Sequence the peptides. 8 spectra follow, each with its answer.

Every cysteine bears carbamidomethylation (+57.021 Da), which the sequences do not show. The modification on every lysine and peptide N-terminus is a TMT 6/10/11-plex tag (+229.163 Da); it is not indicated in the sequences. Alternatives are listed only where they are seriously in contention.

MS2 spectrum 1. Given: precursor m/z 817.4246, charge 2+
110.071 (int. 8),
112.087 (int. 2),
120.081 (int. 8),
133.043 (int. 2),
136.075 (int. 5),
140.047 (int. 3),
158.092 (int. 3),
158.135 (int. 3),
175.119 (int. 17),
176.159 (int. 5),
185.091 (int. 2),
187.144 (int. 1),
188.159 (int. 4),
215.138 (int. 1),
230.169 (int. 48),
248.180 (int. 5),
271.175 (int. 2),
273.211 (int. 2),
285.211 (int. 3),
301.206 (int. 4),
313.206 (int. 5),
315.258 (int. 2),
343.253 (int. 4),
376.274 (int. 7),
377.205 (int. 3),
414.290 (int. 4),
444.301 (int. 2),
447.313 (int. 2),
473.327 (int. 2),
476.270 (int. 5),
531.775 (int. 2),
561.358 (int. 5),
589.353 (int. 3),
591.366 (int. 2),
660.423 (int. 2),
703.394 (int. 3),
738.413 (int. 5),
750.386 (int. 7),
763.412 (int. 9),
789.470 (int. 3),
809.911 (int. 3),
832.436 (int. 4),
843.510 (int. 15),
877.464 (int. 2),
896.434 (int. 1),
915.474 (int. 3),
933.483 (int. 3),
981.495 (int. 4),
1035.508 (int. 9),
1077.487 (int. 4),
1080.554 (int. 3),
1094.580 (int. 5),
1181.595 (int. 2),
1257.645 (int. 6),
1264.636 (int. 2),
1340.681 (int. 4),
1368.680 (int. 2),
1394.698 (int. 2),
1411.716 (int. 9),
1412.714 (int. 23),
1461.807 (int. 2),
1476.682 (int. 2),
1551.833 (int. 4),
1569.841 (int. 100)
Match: M[Oxidation]YLNETFTTLR
ID confidence: 90%
Mass error: -2.3 ppm
Explained peaks: y1 (175.12), y6 (738.41), y8 (981.50), y9 (1094.58), y10 (1257.65), b1 (377.21), b5 (896.43), y1-NH3 (158.09), y2-NH3 (271.18), b2-CH4SO (476.27), b3-CH4SO (589.35), b4-CH4SO (703.39), b5-CH4SO (832.44), b6-CH4SO (933.48), b7-CH4SO (1080.55), b8-CH4SO (1181.60), imm(R-NH3) (112.09), imm(F) (120.08), imm(Y) (136.08), whole tag (230.17)

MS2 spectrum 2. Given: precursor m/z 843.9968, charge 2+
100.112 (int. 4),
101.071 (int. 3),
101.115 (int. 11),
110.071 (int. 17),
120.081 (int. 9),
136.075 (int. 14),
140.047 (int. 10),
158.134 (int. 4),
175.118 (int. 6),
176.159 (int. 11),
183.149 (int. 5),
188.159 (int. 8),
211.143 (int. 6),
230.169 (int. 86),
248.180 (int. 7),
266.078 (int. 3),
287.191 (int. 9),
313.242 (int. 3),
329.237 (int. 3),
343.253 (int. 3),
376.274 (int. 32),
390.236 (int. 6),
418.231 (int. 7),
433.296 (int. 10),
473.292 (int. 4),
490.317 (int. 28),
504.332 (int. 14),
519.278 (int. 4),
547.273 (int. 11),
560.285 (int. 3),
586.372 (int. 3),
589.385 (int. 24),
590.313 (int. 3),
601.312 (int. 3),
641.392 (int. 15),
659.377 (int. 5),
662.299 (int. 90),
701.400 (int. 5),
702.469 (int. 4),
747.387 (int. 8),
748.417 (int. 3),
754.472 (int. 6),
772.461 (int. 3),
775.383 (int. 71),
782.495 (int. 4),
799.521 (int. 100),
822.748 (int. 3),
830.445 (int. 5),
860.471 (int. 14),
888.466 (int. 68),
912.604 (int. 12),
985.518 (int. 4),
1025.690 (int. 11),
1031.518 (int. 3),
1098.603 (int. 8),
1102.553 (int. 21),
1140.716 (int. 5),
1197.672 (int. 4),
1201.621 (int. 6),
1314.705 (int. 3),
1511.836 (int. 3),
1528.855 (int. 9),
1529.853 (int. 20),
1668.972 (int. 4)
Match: GMEDLIPIVNK
ID confidence: 99%
Mass error: -0.1 ppm
Explained peaks: y1 (376.27), y2 (490.32), y3 (589.39), y4 (702.47), y5 (799.52), y6 (912.60), y7 (1025.69), y8 (1140.72), b1 (287.19), b2 (418.23), b3 (547.27), b4 (662.30), b5 (775.38), b6 (888.47), b7 (985.52), b8 (1098.60), b9 (1197.67), y2-NH3 (473.29), y5-NH3 (782.50), a2 (390.24), a3 (519.28), a5 (747.39), a6 (860.47), internal IP-CO (183.15), internal IP (211.14), whole tag (230.17)

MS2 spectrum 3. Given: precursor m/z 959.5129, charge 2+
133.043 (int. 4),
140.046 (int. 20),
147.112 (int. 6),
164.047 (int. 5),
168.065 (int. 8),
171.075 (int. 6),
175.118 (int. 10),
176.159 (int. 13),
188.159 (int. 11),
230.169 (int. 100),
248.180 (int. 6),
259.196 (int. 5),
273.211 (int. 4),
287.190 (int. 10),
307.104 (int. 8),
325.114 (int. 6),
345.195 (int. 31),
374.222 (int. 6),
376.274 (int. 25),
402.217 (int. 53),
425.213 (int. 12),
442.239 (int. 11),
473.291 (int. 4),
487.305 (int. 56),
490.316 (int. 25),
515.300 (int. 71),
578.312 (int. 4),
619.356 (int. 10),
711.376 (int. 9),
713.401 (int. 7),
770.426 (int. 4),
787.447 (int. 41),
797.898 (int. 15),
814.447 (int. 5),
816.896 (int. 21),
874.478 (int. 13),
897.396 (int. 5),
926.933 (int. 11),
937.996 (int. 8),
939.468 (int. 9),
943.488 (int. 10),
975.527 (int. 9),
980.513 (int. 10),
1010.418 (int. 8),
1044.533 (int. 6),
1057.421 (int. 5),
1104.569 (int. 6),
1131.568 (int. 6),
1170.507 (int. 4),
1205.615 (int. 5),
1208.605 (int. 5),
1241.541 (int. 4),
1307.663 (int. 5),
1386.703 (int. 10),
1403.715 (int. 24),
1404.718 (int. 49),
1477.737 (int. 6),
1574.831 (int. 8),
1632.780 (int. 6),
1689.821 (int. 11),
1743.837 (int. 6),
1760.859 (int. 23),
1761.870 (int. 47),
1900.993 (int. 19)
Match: DGLPTTETSPAENK
ID confidence: 99%
Mass error: +0.8 ppm
Explained peaks: y1 (376.27), y2 (490.32), y3 (619.36), y5 (787.45), y6 (874.48), y7 (975.53), y8 (1104.57), y9 (1205.62), y11 (1403.72), b1 (345.20), b2 (402.22), b3 (515.30), b5 (713.40), b6 (814.45), b7 (943.49), b8 (1044.53), b9 (1131.57), y2-NH3 (473.29), y5-NH3 (770.43), a2 (374.22), a3 (487.31), whole tag (230.17)

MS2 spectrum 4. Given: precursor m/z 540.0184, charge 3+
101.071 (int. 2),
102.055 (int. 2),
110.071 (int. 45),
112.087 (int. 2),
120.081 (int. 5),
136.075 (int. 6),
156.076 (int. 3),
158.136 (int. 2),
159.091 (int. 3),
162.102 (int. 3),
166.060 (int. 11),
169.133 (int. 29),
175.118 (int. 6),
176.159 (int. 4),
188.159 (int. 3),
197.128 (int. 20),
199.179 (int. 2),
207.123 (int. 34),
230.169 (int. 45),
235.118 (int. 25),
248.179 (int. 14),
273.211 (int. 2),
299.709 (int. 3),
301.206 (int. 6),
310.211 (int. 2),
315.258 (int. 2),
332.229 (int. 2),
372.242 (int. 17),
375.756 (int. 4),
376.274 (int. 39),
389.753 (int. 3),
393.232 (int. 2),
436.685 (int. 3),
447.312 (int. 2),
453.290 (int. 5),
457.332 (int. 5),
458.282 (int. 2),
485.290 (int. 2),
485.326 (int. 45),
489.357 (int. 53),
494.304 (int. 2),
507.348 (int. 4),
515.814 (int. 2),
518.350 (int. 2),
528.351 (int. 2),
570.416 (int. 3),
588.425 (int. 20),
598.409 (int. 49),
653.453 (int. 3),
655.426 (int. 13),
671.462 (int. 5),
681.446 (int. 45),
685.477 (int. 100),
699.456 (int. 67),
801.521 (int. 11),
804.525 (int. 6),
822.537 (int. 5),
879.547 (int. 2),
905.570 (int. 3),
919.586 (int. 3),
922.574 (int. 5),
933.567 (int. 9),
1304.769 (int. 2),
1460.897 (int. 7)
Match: AALLTPHPVLK
ID confidence: 99%
Mass error: -3.1 ppm
Explained peaks: y1 (376.27), y2 (489.36), y3 (588.43), y4 (685.48), y5 (822.54), y6 (919.59), b1 (301.21), b2 (372.24), b3 (485.33), b4 (598.41), b5 (699.46), b7 (933.57), b8^2 (515.81), y3-H2O (570.42), b5-H2O (681.45), b7-H2O^2 (458.28), a1 (273.21), a3 (457.33), a5 (671.46), a7 (905.57), internal PV-CO (169.13), internal PV (197.13), internal PH-CO (207.12), internal PH (235.12), internal PVL (310.21), imm(H) (110.07), whole tag (230.17)

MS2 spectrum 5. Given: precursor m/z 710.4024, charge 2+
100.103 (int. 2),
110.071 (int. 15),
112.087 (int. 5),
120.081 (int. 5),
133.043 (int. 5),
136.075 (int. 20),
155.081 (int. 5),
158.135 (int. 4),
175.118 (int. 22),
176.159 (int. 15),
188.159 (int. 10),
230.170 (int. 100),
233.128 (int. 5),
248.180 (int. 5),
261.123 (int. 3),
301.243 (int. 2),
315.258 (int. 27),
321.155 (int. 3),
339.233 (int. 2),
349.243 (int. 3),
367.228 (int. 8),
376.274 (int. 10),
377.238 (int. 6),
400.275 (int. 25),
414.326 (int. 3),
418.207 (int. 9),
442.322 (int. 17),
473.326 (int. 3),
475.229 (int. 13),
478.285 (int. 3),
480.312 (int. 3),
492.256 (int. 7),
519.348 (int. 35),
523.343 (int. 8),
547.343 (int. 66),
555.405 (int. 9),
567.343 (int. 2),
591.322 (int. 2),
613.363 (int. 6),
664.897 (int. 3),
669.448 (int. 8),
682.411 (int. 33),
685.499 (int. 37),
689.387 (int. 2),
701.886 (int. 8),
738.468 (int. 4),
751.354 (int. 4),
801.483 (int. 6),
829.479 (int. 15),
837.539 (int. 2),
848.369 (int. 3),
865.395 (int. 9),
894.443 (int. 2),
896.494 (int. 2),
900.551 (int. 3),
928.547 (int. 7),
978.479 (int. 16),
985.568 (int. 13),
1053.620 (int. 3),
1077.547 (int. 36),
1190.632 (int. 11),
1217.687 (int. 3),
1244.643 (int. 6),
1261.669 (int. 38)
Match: IVLNCVGPYR
ID confidence: 99%
Mass error: -0.3 ppm
Explained peaks: y1 (175.12), y4 (492.26), y5 (591.32), y6 (751.35), y7 (865.40), y8 (978.48), y9 (1077.55), b2 (442.32), b3 (555.41), b4 (669.45), b5 (829.48), b6 (928.55), b7 (985.57), y2-NH3 (321.16), y3-NH3 (418.21), y4-NH3 (475.23), y7-NH3 (848.37), a1 (315.26), a2 (414.33), a5 (801.48), a6 (900.55), p-NH3^2 (701.89), imm(R-NH3) (112.09), imm(C(cam)) (133.04), imm(Y) (136.08), whole tag (230.17)

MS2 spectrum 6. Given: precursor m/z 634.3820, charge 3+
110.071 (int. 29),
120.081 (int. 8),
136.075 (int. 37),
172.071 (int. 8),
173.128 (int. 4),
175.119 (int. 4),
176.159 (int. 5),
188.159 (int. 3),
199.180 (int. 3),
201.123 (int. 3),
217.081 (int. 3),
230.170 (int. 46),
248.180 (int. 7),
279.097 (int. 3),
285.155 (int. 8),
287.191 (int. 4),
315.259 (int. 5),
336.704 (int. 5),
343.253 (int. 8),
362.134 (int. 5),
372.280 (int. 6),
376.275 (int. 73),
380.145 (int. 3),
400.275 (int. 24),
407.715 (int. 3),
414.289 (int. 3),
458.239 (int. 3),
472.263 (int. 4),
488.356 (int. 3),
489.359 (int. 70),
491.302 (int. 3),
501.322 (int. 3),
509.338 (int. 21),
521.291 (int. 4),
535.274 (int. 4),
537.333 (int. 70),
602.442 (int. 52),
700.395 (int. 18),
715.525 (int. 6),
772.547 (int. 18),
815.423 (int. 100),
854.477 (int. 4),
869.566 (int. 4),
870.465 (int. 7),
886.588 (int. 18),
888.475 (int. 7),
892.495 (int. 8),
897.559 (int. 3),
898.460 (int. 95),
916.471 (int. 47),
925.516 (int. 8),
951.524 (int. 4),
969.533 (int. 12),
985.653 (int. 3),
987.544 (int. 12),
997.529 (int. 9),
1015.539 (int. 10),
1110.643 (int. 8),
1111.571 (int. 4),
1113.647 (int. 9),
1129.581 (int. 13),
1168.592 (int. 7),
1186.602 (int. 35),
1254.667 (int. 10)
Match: GLHYDTVNGLLLK
ID confidence: 99%
Mass error: +2.8 ppm
Explained peaks: y1 (376.28), y2 (489.36), y3 (602.44), y4 (715.53), y5 (772.55), y6 (886.59), y7 (985.65), b1 (287.19), b2 (400.28), b3 (537.33), b4 (700.40), b5 (815.42), b6 (916.47), b7 (1015.54), b8 (1129.58), b9 (1186.60), y6-NH3 (869.57), b6-H2O (898.46), b7-H2O (997.53), b8-H2O (1111.57), b9-H2O (1168.59), a2 (372.28), a3 (509.34), a6 (888.48), a7 (987.54), internal NG (172.07), internal TV-CO (173.13), internal TV (201.12), internal DT (217.08), internal YD (279.10), internal NGL (285.16), internal YDT-H2O (362.13), internal YDT (380.15), imm(H) (110.07), imm(Y) (136.08), whole tag (230.17)

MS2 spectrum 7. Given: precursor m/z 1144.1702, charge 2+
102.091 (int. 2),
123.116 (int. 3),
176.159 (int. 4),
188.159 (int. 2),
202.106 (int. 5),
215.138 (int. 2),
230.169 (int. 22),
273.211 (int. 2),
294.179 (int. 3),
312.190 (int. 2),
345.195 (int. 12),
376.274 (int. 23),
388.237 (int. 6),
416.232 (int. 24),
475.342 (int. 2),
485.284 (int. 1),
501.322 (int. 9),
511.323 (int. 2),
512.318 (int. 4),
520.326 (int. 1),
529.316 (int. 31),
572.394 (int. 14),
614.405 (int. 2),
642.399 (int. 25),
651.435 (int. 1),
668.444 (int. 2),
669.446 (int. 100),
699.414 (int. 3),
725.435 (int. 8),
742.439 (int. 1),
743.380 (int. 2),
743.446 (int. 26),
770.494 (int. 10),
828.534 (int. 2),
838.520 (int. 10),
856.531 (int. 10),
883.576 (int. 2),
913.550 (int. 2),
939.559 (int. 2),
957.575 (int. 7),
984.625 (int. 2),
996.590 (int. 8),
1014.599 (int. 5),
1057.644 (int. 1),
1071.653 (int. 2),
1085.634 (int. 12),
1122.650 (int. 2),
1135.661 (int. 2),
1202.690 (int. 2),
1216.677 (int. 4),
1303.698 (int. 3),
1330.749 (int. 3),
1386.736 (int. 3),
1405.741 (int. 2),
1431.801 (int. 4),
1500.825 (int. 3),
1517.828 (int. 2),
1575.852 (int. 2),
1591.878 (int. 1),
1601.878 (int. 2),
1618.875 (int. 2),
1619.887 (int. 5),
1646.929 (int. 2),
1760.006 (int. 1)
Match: DAILTITGAMSTLTPPVK
ID confidence: 99%
Mass error: -0.7 ppm
Explained peaks: y1 (376.27), y2 (475.34), y3 (572.39), y4 (669.45), y5 (770.49), y6 (883.58), y7 (984.63), y8 (1071.65), y9 (1202.69), y11 (1330.75), y12 (1431.80), b1 (345.20), b2 (416.23), b3 (529.32), b4 (642.40), b5 (743.45), b6 (856.53), b7 (957.58), b8 (1014.60), b9 (1085.63), b10 (1216.68), b11 (1303.70), b13 (1517.83), b14 (1618.88), y4-H2O (651.44), b5-H2O (725.44), b6-H2O (838.52), b7-H2O (939.56), b8-H2O (996.59), b12-H2O (1386.74), a2 (388.24), a3 (501.32), a4 (614.41), a6 (828.53), a9 (1057.64), p-NH3^2 (1135.66), internal LT (215.14), internal PPV (294.18), internal LTP (312.19), whole tag (230.17)

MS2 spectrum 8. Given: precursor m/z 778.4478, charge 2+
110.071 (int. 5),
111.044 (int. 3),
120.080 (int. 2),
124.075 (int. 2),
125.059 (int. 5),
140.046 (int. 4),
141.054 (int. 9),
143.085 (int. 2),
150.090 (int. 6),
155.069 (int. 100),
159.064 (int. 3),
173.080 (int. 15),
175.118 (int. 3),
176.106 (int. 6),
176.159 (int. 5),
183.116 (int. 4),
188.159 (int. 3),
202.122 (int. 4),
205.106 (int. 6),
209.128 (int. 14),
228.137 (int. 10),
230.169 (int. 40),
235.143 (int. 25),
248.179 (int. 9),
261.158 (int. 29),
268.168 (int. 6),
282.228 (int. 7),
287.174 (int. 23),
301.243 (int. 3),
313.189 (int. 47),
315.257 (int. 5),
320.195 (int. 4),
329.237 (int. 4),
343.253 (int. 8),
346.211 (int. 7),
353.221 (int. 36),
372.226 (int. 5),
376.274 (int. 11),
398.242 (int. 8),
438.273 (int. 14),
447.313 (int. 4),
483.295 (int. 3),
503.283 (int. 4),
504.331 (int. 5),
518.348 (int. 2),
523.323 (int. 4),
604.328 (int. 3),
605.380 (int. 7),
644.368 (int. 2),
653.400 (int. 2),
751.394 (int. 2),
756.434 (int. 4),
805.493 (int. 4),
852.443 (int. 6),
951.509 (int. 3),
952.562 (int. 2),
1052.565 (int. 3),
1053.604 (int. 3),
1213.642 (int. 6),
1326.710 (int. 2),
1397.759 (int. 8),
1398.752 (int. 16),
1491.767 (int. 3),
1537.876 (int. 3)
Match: LCTFTVTQK
ID confidence: 90%
Mass error: -2.2 ppm
Explained peaks: y1 (376.27), y2 (504.33), y3 (605.38), y5 (805.49), y6 (952.56), y7 (1053.60), y8 (1213.64), b1 (343.25), b2 (503.28), b3 (604.33), b4 (751.39), b5 (852.44), b6 (951.51), b7 (1052.57), a1 (315.26), imm(F) (120.08), whole tag (230.17)

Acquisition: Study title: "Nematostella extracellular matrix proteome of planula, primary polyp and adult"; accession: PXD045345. Sample origin: Nematostella vectensis. Digestion protease: trypsin. Acquired on Q Exactive.